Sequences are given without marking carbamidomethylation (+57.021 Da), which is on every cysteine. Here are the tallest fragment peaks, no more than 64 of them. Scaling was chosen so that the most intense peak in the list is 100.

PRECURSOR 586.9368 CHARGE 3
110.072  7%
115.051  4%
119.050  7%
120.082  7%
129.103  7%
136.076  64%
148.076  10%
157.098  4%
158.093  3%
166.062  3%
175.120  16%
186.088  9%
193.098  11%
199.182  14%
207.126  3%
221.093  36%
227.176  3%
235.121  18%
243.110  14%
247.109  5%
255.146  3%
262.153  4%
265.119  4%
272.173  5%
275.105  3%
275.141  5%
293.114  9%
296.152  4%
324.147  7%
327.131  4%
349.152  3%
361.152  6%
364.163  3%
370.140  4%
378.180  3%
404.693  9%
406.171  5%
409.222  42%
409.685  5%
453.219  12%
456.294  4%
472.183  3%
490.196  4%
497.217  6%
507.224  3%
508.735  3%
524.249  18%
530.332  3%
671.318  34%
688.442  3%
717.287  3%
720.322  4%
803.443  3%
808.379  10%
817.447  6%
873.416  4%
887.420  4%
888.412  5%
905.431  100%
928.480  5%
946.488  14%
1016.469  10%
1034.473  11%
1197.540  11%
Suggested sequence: YGVGGQYEPHFDFSR
Probability correct: 0.99
PTMs: none
Molecular formula: C81H107N21O24
Mass error: +5.0 ppm
Explained intensity: 79%
Protein: Prolyl 4-hydroxylase subunit alpha-2 (P4HA2, O15460)
Residues: 421-435
Residues the ladder does not order: Y1-G2, G4-Q6
Peak identities:
110.072  H immonium
115.051  int. GG
120.082  F immonium
129.103  int. GV-CO
136.076  Y immonium
157.098  int. GV
158.093  y1-NH3
175.120  y1
186.088  int. GQ
193.098  a2
207.126  int. PH-CO
221.093  b2
235.121  int. PH
243.110  int. GGQ
262.153  y2
265.119  int. YE-CO
275.105  int. YE-H2O
293.114  int. YE
349.152  int. GQY
364.163  int. EPH
404.693  y6²⁺
406.171  int. GGQY
409.222  y3
453.219  y7²⁺
497.217  int. PHFD
507.224  y4-NH3
508.735  y8-H2O²⁺
524.249  y4
671.318  y5
720.322  y12²⁺
808.379  y6
887.420  y7-H2O
888.412  y7-NH3
905.431  y7
1016.469  y8-H2O
1034.473  y8
1197.540  y9

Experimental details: Material from Homo sapiens was analysed. For these spectra the fragmentation method was HCD.